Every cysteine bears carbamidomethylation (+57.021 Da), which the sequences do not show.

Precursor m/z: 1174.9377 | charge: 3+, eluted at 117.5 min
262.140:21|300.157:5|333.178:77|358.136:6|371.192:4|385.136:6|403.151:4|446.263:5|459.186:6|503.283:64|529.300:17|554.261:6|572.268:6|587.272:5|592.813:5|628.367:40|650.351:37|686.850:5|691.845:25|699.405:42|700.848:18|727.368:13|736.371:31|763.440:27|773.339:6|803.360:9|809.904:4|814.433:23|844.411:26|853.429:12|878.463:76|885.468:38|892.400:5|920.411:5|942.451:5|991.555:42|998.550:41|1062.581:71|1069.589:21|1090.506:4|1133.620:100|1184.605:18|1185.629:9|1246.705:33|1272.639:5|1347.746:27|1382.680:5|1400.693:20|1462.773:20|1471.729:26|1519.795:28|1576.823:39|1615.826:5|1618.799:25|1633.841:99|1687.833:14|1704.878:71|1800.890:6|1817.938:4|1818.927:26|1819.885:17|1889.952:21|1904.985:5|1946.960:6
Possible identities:
#1 KGTEIVAN(deam)AIADSEAFSIAGGGDTLAAIDLFGIADK	0.99
Chemical formula: C155H248N38O55
Backbone bonds with an ion: 29 of 35
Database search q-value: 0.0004
Measured neutral mass: 3521.791 Da
Residues the ladder does not order: K1-I5, S13-E14, D35-K36
Annotated peaks:
y2+	262.140
internal N(deam)AI	300.157
y3+	333.178
internal AN(deam)AI	371.192
y4+	446.263
y5+	503.283
b5+	529.300
b12++	592.813
b6+	628.367
y6+	650.351
b14-H2O++	691.845
b7+	699.405
b14++	700.848
b15-H2O++	727.368
b15++	736.371
y7+	763.440
b16++	809.904
b8+	814.433
b17-H2O++	844.411
b17++	853.429
y8+	878.463
b9+	885.468
y9+	991.555
b10+	998.550
y10+	1062.581
b11+	1069.589
y11+	1133.620
b12+	1184.605
y12+	1246.705
y13+	1347.746
b14-H2O+	1382.680
b14+	1400.693
y14+	1462.773
b15+	1471.729
y15+	1519.795
y16+	1576.823
y17-H2O+	1615.826
b16+	1618.799
y17+	1633.841
b17-H2O+	1687.833
y18+	1704.878
b18-H2O+	1800.890
b18+	1818.927
b19+	1889.952
y20+	1904.985
b20+	1946.960

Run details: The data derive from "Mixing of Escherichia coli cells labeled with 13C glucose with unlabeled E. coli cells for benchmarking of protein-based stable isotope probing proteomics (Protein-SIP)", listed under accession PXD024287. The sample comes from Escherichia coli. The sample: strain: K-12; material: cell pellet; medium: M9 minimal medium with glucose. Cleavage enzyme: trypsin. The peptide ions were fragmented by HCD; the mass spectrometer was Q Exactive Plus.